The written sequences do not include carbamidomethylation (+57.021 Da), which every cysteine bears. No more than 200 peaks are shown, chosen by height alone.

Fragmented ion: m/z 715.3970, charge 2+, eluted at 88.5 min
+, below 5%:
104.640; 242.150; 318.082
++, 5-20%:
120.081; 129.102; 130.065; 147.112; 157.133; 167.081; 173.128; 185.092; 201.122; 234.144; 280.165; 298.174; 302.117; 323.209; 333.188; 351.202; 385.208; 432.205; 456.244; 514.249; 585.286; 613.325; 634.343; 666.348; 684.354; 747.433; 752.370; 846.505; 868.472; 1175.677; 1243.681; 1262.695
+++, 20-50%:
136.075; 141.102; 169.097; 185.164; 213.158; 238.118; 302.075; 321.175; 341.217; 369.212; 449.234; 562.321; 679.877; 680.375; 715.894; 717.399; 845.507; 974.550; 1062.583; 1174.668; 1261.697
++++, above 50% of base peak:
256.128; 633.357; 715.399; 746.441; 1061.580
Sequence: APSLSEVLALQSSK
Probability correct: 99%
Modifications: none | Chemical formula: C62H108N16O22 | Order not fixed by the main ion series: none
Annotation:
  129.102 y1-H2O+
  141.102 a2+
  147.112 y1+
  167.081 internal-PS-H2O
  169.097 b2+
  173.128 internal-SL-CO
  185.092 internal-PS
  185.164 internal-VL-CO
  201.122 internal-SL
  213.158 internal-VL
  234.144 y2+
  238.118 b3-H2O+
  242.150 internal-LQ
  256.128 b3+
  280.165 internal-PSL-H2O
  298.174 internal-PSL
  321.175 y3+
  341.217 a4+
  351.202 b4-H2O+
  369.212 b4+
  385.208 internal-PSLS
  432.205 y4-NH3+
  449.234 y4+
  456.244 b5+
  514.249 internal-PSLSE
  562.321 y5+
  585.286 b6+
  633.357 y6+
  666.348 b7-H2O+
  679.877 y13++
  680.375 y13++ isotope
  684.354 b7+
  715.399 precursor++
  746.441 y7+
  845.507 y8+
  846.505 y8+ isotope
  868.472 b9+
  974.550 y9+
  1061.580 y10+
  1062.583 y10+ isotope
  1174.668 y11+
  1175.677 y11+ isotope
  1243.681 y12-H2O+
  1261.697 y12+
  1262.695 y12+ isotope

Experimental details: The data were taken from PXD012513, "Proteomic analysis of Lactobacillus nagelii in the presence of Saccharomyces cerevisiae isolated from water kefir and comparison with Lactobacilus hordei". Experimental condition: organism: Liquorilactobacillus hordei; strain: TMW 1.1822; material: whole culture cells; treatment: none (single culture); time: 10 hour; medium: water kefir medium. The digesting enzyme was trypsin. Fragmentation was carried out by HCD, with Q Exactive HF as the instrument.